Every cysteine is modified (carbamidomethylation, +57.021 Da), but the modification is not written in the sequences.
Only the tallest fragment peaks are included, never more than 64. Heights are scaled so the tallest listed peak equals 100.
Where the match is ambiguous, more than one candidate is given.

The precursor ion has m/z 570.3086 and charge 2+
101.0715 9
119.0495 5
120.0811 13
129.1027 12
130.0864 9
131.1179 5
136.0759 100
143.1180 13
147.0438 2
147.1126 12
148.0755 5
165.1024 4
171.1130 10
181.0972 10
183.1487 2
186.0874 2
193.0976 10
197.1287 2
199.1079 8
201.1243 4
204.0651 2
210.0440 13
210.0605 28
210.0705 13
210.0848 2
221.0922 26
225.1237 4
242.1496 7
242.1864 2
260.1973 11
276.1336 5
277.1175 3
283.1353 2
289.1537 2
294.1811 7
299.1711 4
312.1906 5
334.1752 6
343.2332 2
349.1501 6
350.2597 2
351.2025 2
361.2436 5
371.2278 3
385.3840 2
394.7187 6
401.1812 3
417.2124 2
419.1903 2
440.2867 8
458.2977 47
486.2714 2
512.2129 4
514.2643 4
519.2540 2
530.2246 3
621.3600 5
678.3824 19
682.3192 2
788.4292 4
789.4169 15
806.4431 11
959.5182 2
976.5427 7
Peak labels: immonium Q (101.0715), y1-H2O (129.1027), y1-NH3 (130.0864), immonium Y (136.0759), GI-CO internal (143.1180), y1 (147.1126), GI internal (171.1130), PT-H2O internal (181.0972), QG internal (186.0874), a2 (193.0976), PT internal (199.1079), b2 (221.0922), IQ internal (242.1496), y2-H2O (242.1864), y2 (260.1973), PTI-H2O internal (294.1811), GIQ internal (299.1711), PTI internal (312.1906), b3 (334.1752), y3-H2O (343.2332), QGY internal (349.1501), y3 (361.2436), y7-H2O^2 (394.7187), GYPT internal (419.1903), y4-H2O (440.2867), y4 (458.2977), b5 (519.2540), y5 (621.3600), y6 (678.3824), b6 (682.3192), y7-H2O (788.4292), y7-NH3 (789.4169), y7 (806.4431), y9-NH3 (959.5182), y9 (976.5427)
Leading candidate: YGIQGYPTIK (secure, 99%)
Molecular formula: C54H82N12O15 | Theoretical neutral mass: 1138.6023 Da | Backbone bonds with an ion: 9 of 9 | Precursor neutral mass: 1138.603 Da

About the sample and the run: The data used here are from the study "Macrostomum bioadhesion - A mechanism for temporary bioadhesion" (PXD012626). The sample originates from Macrostomum lignano. Conditions of this sample: strain: DV1. Proteins were proteolysed with trypsin. The measurements used Q Exactive as the mass spectrometer and HCD for fragmentation.